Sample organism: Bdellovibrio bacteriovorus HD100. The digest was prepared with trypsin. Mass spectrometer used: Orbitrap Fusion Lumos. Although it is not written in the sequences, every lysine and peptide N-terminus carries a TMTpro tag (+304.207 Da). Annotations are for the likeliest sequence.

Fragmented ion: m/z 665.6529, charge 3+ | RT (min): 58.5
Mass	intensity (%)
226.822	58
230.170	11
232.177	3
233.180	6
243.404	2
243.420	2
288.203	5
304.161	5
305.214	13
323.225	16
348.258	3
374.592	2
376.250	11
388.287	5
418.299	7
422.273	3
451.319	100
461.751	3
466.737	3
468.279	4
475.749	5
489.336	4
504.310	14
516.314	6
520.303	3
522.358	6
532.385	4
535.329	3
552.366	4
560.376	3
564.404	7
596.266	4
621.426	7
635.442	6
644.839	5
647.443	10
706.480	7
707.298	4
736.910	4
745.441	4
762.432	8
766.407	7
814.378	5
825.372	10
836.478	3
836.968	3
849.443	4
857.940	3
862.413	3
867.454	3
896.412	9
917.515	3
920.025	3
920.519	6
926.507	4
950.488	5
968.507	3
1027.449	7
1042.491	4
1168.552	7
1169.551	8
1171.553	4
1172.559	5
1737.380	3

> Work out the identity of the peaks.
304.161: y2 +ER; 596.266: y4 +YE; 825.372: y6 +TQ; 896.412: y7 +A; 1027.449: y8 +M; 376.250: b1 +A; 504.310: b2 +Q; 766.407: b4 +FD; 867.454: b5 +T; 968.507: b6 +T; 707.298: y5-NH3; 849.443: b5-H2O; 950.488: b6-H2O; 348.258: a1; 305.214: whole tag

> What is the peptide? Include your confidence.
AQFDTTMATQYEER (prob. 99%)

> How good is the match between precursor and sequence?
The calculated m/z equals 665.6531; accordingly, the error equals -0.4 ppm.

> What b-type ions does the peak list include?
b1, b2, b4, b5 and b6.

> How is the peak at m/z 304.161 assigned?
m/z 304.161 is assigned as y2, that is, the last 2 residues (ER), charge 1+.